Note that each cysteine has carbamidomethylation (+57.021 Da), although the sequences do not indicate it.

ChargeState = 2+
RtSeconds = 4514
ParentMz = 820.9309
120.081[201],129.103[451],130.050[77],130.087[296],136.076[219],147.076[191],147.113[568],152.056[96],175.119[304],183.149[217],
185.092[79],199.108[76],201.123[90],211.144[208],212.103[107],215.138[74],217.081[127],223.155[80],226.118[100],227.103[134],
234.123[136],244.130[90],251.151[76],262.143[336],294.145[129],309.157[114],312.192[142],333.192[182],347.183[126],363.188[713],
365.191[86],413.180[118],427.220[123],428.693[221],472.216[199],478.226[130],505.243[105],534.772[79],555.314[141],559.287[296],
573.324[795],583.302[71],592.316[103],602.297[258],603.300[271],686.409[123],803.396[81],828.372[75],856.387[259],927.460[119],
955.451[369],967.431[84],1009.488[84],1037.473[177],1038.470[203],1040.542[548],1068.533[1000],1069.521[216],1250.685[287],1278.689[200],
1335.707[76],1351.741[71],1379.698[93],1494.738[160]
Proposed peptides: {"GREEPTGEVLPITDK": "99%"}
PTMs: none | Calculated monoisotopic mass: 1639.8417 Da | Bond coverage: 8 of 14 | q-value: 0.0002 | Observed mass: 1639.847 Da
Peak labels: 129.10 y1-H2O; 130.09 y1-NH3; 147.11 y1; 183.15 internal-LP-CO; 199.11 internal-PT; 211.14 internal-LP; 215.14 internal-IT; 217.08 internal-TD; 227.10 internal-EP; 244.13 y2-H2O; 262.14 y2; 312.19 internal-PIT; 363.19 y3; 427.22 internal-PITD; 428.69 b8^2+; 472.22 b4; 478.23 b9^2+; 534.77 b10^2+; 555.31 y5-H2O; 573.32 y5; 583.30 b11^2+; 686.41 y6; 856.39 b8; 927.46 a9; 955.45 b9; 1040.54 a10; 1068.53 b10; 1278.69 b12; 1379.70 b13; 1494.74 b14

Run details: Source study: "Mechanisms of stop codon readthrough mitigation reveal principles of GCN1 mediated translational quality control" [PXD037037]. The study covers Caenorhabditis elegans and Homo sapiens. Cleavage enzyme: trypsin. Precursors were fragmented using HCD; instrument: Q Exactive HF.